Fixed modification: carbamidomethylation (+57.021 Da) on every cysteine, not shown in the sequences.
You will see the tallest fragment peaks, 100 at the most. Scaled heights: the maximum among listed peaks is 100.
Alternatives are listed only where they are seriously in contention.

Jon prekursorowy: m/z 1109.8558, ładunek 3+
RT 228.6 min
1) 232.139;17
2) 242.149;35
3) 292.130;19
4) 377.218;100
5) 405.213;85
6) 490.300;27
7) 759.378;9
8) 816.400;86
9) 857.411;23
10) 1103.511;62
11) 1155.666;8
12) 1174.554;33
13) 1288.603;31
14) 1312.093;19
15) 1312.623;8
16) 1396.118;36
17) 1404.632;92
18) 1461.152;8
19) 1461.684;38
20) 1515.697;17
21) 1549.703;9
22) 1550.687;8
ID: LGAYVGEGTTVM[Oxidation]HEGFINFNAGTEGPGMIEGR
Estimated probability: 0.90
PTMs: oxidation on M12; Error: +3.6 ppm; Cleavages seen: 10 of 31; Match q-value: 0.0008; From protein: 2,3,4,5-tetrahydropyridine-2,6-dicarboxylate N-succinyltransferase (dapD, A0A1G6ESM8); Position in protein: 192-223; Species: Pseudomonas putida; Residues whose order the peaks leave open: L1-A3, V5-E14, G15-I17, N18-F19, G22-E24, P26-E30, G31-R32
Peak annotations: {"232.139": "y(2)", "759.378": "y(7)", "816.400": "y(8)", "1103.511": "y(11)", "1174.554": "y(12)", "1288.603": "y(13)", "1549.703": "y(15)", "242.149": "b(3)", "405.213": "b(4)", "1461.684": "b(14)", "377.218": "a(4)", "292.130": "internal-GAY"}

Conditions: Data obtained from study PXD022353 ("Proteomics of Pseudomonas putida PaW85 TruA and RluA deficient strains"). Sample from Pseudomonas putida KT2440. Experimental condition: strain: PaW85 (KT2440 isogenic); material: whole cells; genotype: rluA deletion; medium: M9 glucose + casamino acids; time: mid-log phase. The peptides come from proteins digested with trypsin. Run on LTQ Orbitrap XL.